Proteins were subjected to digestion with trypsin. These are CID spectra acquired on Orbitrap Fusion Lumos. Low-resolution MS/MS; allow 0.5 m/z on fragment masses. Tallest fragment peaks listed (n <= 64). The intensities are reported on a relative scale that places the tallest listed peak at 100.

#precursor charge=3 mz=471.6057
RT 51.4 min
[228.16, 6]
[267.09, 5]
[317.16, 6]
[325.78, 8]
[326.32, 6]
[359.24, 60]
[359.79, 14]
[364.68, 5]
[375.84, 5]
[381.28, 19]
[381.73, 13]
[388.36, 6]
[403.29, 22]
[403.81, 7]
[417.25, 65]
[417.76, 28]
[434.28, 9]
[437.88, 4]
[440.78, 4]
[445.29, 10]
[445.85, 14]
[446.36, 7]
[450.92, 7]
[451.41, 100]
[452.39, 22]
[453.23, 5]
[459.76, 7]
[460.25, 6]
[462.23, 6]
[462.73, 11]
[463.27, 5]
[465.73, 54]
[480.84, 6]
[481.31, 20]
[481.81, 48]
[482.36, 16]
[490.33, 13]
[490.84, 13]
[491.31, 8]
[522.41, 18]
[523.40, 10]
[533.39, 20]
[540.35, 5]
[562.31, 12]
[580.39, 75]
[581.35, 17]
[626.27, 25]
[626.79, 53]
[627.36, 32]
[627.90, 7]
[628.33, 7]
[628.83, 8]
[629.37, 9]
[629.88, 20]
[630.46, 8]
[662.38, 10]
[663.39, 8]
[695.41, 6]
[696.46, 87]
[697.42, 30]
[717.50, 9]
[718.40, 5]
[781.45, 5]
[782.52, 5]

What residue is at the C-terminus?
Lysine, K.

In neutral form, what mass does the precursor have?
1411.795 Da, found by subtracting 1.00728 from the m/z and multiplying the difference by 3.

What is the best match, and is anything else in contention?
(+304.21)-AWAEAEK(+304.21) [98%]

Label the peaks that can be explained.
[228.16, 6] n/a
[267.09, 5] n/a
[317.16, 6] n/a
[325.78, 8] n/a
[326.32, 6] n/a
[359.24, 60] n/a
[359.79, 14] n/a
[364.68, 5] n/a
[375.84, 5] n/a
[381.28, 19] n/a
[381.73, 13] b4 2+ or y4-H2O 2+
[388.36, 6] n/a
[403.29, 22] n/a
[403.81, 7] n/a
[417.25, 65] b5 2+
[417.76, 28] n/a
[434.28, 9] y1-NH3
[437.88, 4] n/a
[440.78, 4] n/a
[445.29, 10] n/a
[445.85, 14] n/a
[446.36, 7] n/a
[450.92, 7] n/a
[451.41, 100] y1
[452.39, 22] y1 M+1
[453.23, 5] n/a
[459.76, 7] n/a
[460.25, 6] n/a
[462.23, 6] n/a
[462.73, 11] n/a
[463.27, 5] n/a
[465.73, 54] prec-H2O 3+
[480.84, 6] n/a
[481.31, 20] n/a
[481.81, 48] b6 2+
[482.36, 16] n/a
[490.33, 13] n/a
[490.84, 13] n/a
[491.31, 8] n/a
[522.41, 18] n/a
[523.40, 10] n/a
[533.39, 20] n/a
[540.35, 5] n/a
[562.31, 12] b2
[580.39, 75] y2
[581.35, 17] y2 M+1
[626.27, 25] n/a
[626.79, 53] n/a
[627.36, 32] n/a
[627.90, 7] n/a
[628.33, 7] n/a
[628.83, 8] n/a
[629.37, 9] n/a
[629.88, 20] n/a
[630.46, 8] n/a
[662.38, 10] n/a
[663.39, 8] n/a
[695.41, 6] n/a
[696.46, 87] n/a
[697.42, 30] n/a
[717.50, 9] n/a
[718.40, 5] n/a
[781.45, 5] n/a
[782.52, 5] n/a

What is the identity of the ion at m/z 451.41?
m/z 451.41 represents y1, namely the last residue (K), charge 1+.

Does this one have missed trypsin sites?
No missed sites.